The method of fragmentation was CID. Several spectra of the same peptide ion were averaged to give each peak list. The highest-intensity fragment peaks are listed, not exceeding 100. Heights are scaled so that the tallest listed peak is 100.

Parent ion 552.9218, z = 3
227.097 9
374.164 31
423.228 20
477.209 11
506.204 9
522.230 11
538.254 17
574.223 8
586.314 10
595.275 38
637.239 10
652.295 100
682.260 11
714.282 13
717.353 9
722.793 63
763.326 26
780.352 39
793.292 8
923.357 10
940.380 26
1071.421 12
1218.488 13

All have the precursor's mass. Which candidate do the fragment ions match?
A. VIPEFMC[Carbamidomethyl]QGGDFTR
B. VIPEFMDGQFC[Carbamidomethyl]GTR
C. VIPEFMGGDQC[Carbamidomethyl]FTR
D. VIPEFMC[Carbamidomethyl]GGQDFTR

Which one? A, VIPEFMC[Carbamidomethyl]QGGDFTR. Matches among the b and y ions: 11 for A, 6 for B, 7 for C and 9 for D.

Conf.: high, 99%
Fragment matches: int PE (227.097); int PEF (374.164); y3+ (423.228); y4+ (538.254); b5+ (586.314); y5+ (595.275); y6+ (652.295); y12-NH3++ (714.282); b6+ (717.353); y12++ (722.793); y7-NH3+ (763.326); y7+ (780.352); int PEFMC[Carbamidomethyl]Q (793.292); y8-NH3+ (923.357); y8+ (940.380); y9+ (1071.421); y10+ (1218.488)